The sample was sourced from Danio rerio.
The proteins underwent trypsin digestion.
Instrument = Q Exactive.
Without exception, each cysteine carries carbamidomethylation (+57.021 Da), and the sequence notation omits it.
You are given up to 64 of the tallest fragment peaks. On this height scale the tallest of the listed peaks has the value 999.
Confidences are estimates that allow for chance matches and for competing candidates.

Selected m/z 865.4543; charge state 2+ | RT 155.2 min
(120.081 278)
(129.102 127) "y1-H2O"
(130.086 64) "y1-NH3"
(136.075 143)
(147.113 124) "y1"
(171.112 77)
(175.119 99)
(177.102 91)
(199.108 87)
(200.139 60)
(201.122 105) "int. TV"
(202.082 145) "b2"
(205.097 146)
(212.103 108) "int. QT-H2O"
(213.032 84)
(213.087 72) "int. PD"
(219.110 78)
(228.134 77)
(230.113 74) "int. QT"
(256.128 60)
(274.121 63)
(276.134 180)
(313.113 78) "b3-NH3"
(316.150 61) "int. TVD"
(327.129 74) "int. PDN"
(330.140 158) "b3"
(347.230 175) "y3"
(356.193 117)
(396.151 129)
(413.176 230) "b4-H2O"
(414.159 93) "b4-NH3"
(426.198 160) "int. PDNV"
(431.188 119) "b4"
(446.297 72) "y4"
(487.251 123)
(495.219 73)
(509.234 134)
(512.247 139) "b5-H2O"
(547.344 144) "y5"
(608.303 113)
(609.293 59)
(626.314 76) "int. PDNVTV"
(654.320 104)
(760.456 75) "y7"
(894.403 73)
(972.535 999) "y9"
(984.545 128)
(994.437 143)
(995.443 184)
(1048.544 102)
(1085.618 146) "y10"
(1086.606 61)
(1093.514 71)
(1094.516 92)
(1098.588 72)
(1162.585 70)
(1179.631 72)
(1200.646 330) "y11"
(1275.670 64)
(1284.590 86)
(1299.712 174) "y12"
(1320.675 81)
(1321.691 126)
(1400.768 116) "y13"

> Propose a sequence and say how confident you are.
SNQTVDIPDNVTVSLK - very high, 99%

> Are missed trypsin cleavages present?
No missed sites.

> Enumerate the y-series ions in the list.
y1, y3, y4, y5, y7, y9, y10, y11, y12 and y13.

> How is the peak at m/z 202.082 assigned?
Assignment for m/z 202.082: b2, i.e. the first 2 residues (SN), charge 1+.